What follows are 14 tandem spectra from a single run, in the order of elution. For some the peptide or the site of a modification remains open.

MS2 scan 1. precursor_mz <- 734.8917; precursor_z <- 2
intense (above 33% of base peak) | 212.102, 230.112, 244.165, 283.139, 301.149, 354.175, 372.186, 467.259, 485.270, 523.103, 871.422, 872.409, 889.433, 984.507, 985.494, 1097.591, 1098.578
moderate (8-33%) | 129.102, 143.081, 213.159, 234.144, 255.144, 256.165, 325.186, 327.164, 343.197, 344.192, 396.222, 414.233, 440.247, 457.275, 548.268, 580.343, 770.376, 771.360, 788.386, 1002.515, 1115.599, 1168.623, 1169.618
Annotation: y2 +PK = 244.165; y7 = 788.386; y8 +T(-18.01) = 871.422; y9 +I = 984.507; y10 +L = 1097.591; y11 +A = 1168.623; b2 +AA = 143.081; b3 +S = 230.112; b4 +A = 301.149; b5 +A = 372.186; b6 +L = 485.270; y1-H2O = 129.102; y7-H2O = 770.376; y7-NH3 = 771.360; b3-H2O = 212.102; b4-H2O = 283.139; b5-H2O = 354.175; b6-H2O = 467.259; b7-H2O = 580.343; a5 = 344.192; a6 = 457.275; internal AAL = 256.165; internal SAAL = 343.197
Best hit: AASAALIT(-18.01)NTNSQPK
P(correct): 0.70
Also possible: AASAALITNT(-18.01)NSQPK, 0.05
Measured neutral mass: 1467.769 Da

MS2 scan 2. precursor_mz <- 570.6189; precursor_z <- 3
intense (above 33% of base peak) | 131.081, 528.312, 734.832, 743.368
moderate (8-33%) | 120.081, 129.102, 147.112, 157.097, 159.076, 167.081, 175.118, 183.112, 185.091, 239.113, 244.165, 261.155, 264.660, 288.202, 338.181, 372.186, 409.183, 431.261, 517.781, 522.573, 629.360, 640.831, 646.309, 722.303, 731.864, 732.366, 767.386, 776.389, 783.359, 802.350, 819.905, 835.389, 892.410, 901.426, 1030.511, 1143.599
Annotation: y1 +K = 147.112; y3 +GG = 261.155; y3^2 = 131.081; y5 +GL = 431.261; y6 +P = 528.312; y6^2 = 264.660; y7 +T = 629.360; y11 = 1030.511; y12 +I = 1143.599; y13^2 +H = 640.831; y16^2 +AT(+27.99)A = 776.389; y17^2 +S = 819.905; b2 +AS = 159.076; y1-H2O = 129.102; y15-H2O^2 = 731.864; y16-H2O^2 = 767.386; internal AT(+27.99)AH = 409.183; y15-H2O^2 13C = 732.366
Best hit: ASAT(+27.99)AHIGETNTPGLGGK
P(correct): 0.85
Also possible: none
Intensity explained: 50%
Cleavages seen: 10 of 17
Measured neutral mass: 1708.835 Da

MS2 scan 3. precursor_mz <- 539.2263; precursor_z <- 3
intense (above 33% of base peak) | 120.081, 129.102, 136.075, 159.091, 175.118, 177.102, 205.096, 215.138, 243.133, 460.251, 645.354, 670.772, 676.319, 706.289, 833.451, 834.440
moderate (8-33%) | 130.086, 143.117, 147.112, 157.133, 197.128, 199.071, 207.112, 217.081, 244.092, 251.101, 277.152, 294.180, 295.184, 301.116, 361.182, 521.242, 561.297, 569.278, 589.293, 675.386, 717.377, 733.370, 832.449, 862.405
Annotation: y1 +K = 147.112; y6 = 645.354; y12^2 = 706.289; b2 +GF = 205.096; y1-H2O = 129.102; y1-NH3 = 130.086; a2 = 177.102; imm F = 120.081; imm W = 159.091
Best hit: GFAC(+57.02)DW(+31.99)SDPSKGEK
P(correct): 0.35
Also possible: none
Measured neutral mass: 1614.657 Da

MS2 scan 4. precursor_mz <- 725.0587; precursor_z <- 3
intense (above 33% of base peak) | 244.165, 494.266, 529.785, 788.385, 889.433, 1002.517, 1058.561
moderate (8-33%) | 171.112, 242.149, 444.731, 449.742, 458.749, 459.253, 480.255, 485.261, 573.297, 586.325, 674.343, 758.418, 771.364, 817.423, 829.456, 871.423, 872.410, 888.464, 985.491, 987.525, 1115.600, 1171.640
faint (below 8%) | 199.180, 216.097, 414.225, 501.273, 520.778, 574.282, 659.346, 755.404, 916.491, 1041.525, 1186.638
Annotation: none
Best hit: unassigned
Measured neutral mass: 2172.154 Da

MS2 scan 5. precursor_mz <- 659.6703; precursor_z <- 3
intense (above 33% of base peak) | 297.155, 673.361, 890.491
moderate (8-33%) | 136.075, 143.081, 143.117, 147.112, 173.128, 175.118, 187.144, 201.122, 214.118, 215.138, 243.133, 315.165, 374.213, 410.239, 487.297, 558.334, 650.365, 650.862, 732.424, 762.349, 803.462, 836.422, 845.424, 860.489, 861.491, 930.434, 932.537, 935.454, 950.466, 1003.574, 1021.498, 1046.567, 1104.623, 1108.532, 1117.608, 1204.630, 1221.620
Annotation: y1 +R = 175.118; y3 +AQ = 374.213; y4 +I = 487.297; y5 +A = 558.334; y6 +D = 673.361; y7 +Y = 836.422; y8 +N = 950.466; y9 +A = 1021.498; y10 +S = 1108.532; y11 +L = 1221.620; b2 +LE = 243.133; a2 = 215.138; imm Y = 136.075
Best hit: LEAAEK(+114.03)LSANYDAIAQR
P(correct): 0.90
Also possible: none
Intensity explained: 32%
Cleavages seen: 11 of 16
Measured neutral mass: 1975.989 Da

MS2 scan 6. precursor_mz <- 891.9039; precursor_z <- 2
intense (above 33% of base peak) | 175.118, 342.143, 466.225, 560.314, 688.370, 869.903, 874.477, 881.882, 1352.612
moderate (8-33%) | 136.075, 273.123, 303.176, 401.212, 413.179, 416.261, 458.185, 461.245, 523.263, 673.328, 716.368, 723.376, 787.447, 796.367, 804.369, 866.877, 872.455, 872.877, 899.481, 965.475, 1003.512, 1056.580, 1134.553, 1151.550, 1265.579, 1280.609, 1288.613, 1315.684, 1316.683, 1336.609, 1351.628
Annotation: y1 +R = 175.118; y2 +Q = 303.176; y3 +I = 416.261; y5 +GS = 560.314; y6 +Q = 688.370; y7 +V = 787.447; y8 +S = 874.477; y9 +E = 1003.512; y11 +DM(+15.99) = 1265.579; y12 +S = 1352.612; y15^2 +PSA = 804.369; b2 +(+27.99)-FP = 273.123; y12-CH4SO = 1288.613; b3-H2O = 342.143; b4-H2O = 413.179; internal PSASD = 458.185
Best hit: (+27.99)-FPSASDM(+15.99)ESVQGSIQR
P(correct): 0.85
Also possible: none
Intensity explained: 44%
Cleavages seen: 12 of 15
Measured neutral mass: 1781.793 Da

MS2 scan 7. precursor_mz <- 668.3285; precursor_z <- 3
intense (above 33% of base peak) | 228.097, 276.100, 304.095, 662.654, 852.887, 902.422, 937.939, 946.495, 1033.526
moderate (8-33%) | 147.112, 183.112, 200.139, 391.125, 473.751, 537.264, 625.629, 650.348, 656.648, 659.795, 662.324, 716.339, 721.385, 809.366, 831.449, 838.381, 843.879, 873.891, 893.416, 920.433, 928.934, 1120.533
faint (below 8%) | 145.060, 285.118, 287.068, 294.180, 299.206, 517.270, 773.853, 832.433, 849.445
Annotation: none
Best hit: no confident match
Measured neutral mass: 2001.964 Da

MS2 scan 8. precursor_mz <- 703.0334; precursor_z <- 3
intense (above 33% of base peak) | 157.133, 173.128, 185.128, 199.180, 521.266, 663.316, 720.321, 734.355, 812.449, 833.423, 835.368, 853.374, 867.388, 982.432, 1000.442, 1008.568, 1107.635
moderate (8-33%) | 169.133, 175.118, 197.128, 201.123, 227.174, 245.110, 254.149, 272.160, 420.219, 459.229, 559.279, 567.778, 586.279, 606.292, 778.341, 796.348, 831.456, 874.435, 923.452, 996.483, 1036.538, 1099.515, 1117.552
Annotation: y1 +R = 175.118; y4 +SAS = 420.219; y5 +T = 521.266; y7 +GW(+31.99) = 796.348; y8 +G = 853.374; y9 +F = 1000.442; y10 +V = 1099.515; b2 +LI = 227.174; b7 = 812.449; b9 +PV = 1008.568; b10 +V = 1107.635; y7-H2O = 778.341; y8-H2O = 835.368; y9-H2O = 982.432; y16-H2O^2 = 874.435; a2 = 199.180; internal VP-CO = 169.133; internal VP = 197.128
Best hit: LIDQDKVPVVFGGW(+31.99)TSASR
P(correct): 0.85
Also possible: none
Intensity explained: 48%
Cleavages seen: 9 of 18
Measured neutral mass: 2106.078 Da

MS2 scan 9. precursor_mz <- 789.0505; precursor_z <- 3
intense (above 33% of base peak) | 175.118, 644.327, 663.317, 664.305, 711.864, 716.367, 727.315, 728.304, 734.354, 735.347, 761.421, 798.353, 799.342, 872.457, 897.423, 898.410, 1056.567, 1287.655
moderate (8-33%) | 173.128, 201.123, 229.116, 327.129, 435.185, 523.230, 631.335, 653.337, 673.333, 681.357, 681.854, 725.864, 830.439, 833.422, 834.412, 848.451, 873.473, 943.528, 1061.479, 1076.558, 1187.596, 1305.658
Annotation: y1 +R = 175.118; y4 +SNM(+15.99) = 523.230; y6 +GF = 727.315; y7 +A = 798.353; y8 +V = 897.423; b2 +EV = 229.116; b6 = 761.421; b7 +S = 848.451; b9 +ID = 1076.558; b12 +AGT = 1305.658; b12^2 = 653.337; y6-CH4SO = 663.317; y7-CH4SO = 734.354; y8-CH4SO = 833.422; b7-H2O = 830.439; b8-H2O = 943.528; b11-NH3 = 1187.596; b12-H2O = 1287.655; b12-H2O^2 = 644.327; b13-H2O^2 = 725.864; a2 = 201.123
Best hit: EVYK(+57.02)ALSIDAGTYVAGFSNM(+15.99)R
P(correct): 0.35
Also possible: none
Measured neutral mass: 2364.130 Da

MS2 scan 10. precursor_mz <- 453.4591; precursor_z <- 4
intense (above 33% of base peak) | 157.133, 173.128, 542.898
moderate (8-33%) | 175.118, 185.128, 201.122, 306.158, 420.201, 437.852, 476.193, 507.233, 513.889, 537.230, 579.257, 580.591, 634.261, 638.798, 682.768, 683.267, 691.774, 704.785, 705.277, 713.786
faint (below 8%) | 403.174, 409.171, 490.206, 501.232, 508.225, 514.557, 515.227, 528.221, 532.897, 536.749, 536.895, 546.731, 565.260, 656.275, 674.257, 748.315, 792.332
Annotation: y1 +R = 175.118; y2 +M = 306.158; y3 +N = 420.201; y4 +S = 507.233; y13^2 = 713.786; b2 +AL = 185.128; y3-NH3 = 403.174; y4-NH3 = 490.206; y13-H2O^2 = 704.785; y13-NH3^2 = 705.277; a2 = 157.133
Best hit: ALSIDAGTYVAGFSNMR + a potassium ion in place of a proton (+37.956 Da) (site open)
P(correct): 0.40
Also possible: none
Measured neutral mass: 1809.807 Da

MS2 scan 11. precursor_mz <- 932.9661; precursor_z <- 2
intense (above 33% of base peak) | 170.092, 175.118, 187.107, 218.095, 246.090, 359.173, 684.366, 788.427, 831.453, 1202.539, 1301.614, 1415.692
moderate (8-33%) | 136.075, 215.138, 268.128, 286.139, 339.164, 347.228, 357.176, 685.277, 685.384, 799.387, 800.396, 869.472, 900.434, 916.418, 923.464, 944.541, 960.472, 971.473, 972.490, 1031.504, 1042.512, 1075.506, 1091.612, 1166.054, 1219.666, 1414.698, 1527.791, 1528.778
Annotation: y3 +SLK = 347.228; y9 = 831.453; y10 +I = 944.541; y11 +F = 1091.612; y13 +GA = 1219.666; b3 +(+27.99)-AVS = 286.139; b4 +A = 357.176; b3-H2O = 268.128; b4-H2O = 339.164; b8-H2O = 685.277
Best hit: (+27.99)-AVSADSSGAFIGGGELASLK
P(correct): 0.30
Also possible: AVS(+27.99)ADSSGAFIGGGELASLK, 0.05
Measured neutral mass: 1863.918 Da

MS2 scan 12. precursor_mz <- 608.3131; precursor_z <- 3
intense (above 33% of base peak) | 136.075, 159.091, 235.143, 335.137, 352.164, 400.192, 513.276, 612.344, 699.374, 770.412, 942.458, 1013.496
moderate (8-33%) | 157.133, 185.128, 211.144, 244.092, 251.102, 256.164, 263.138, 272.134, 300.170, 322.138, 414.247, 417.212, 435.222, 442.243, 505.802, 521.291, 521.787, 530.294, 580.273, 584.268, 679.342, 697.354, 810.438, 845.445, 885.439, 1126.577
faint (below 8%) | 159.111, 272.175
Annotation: y2 +D(-18.01)R = 272.134; y3 +Q = 400.192; y4 +L = 513.276; y5 +V = 612.344; y6 +S = 699.374; y7 +A = 770.412; y8 +D = 885.439; y9 +G = 942.458; y10 +A = 1013.496; y11 +L = 1126.577; b2 +YV = 263.138; b5 +SYA = 584.268; b6 +L = 697.354; b7 +L = 810.438; b6-H2O = 679.342; a2 = 235.143; internal AL-CO = 157.133; internal AL = 185.128; internal AGD = 244.092; internal SY = 251.102; internal SYA = 322.138; internal SYAL = 435.222; imm Y = 136.075
Best hit: YVSYALLAGDASVLQD(-18.01)R
P(correct): 0.90
Also possible: none
Intensity explained: 66%
Cleavages seen: 12 of 16
Measured neutral mass: 1821.917 Da

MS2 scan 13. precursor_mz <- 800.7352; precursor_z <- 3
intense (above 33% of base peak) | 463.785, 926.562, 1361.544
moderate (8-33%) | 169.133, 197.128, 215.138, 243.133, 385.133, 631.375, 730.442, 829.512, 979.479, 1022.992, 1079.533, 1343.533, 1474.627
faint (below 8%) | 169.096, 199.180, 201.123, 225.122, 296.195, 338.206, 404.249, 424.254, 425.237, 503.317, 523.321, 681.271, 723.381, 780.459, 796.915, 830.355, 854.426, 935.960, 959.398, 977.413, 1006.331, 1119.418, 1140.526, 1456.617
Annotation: y4 = 404.249; y5 +V = 503.317; y6 +Q = 631.375; y7 +V = 730.442; y8 +V = 829.512; y9 +P = 926.562; y9^2 = 463.785; y14^2 = 723.381; y15^2 +F = 796.915; y16^2 +D = 854.426; y17^2 +Y = 935.960; y18^2 +S = 979.479; y19^2 +S = 1022.992; y20^2 +L = 1079.533; b2 +EL = 243.133; b12 = 1361.544; b13 +I = 1474.627; b2-H2O = 225.122; b3-H2O = 338.206; b4-H2O = 425.237; b12-H2O = 1343.533; b13-H2O = 1456.617; a2 = 215.138; internal PV-CO = 169.133; internal PV = 197.128; internal LS = 201.123; internal PVV = 296.195; internal PVVQ = 424.254; internal PVVQV = 523.321
Best hit: ELLSSYDFPGDDIPVVQVSGLK plus a sodium ion in place of a proton (+21.982 Da), site not determined
P(correct): 0.90
Also possible: none
Measured neutral mass: 2399.184 Da

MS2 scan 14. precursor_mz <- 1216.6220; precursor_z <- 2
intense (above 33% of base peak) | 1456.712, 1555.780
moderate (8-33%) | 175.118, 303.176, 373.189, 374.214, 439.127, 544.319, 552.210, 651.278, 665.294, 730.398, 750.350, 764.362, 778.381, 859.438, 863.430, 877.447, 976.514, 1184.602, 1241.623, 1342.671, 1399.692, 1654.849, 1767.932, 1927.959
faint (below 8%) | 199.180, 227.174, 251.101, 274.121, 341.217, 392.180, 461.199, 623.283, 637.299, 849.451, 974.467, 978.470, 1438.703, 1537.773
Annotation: y1 +R = 175.118; y3 +GA = 303.176; y4 +A = 374.214; y6 +GI = 544.319; y7 +W = 730.398; y8 +E = 859.438; y9 +D = 974.467; y11 +PL = 1184.602; y12 +G = 1241.623; y13 +T = 1342.671; y14 +G = 1399.692; y15 +G = 1456.712; y16 +V = 1555.780; y17 +V = 1654.849; y18 +L = 1767.932; y19 +C(+57.02) = 1927.959; b2 +LI = 227.174; b5 +N(+0.98)YC(+57.02) = 665.294; b6 +L = 778.381; b7 +V = 877.447; b8 +V = 976.514; y15-H2O = 1438.703; y16-H2O = 1537.773; a2 = 199.180; a5 = 637.299; a7 = 849.451; internal C(+57.02)L = 274.121; internal C(+57.02)LV = 373.189; internal IN(+0.98)Y = 392.180; internal N(+0.98)YC(+57.02) = 439.127; internal IN(+0.98)YC(+57.02) = 552.210
Best hit: LIN(+0.98)YC(+57.02)LVVGGTGPLDEWGIAGAR
P(correct): 0.60
Also possible: none
Measured neutral mass: 2431.229 Da

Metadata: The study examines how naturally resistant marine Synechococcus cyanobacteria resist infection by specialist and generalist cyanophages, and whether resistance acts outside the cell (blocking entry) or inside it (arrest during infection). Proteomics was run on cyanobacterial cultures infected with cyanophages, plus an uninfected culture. Conditions of this sample: organism: Synechococcus; treatment: cyanophage infection. Protease: trypsin. MS/MS on Q Exactive, fragmentation by HCD.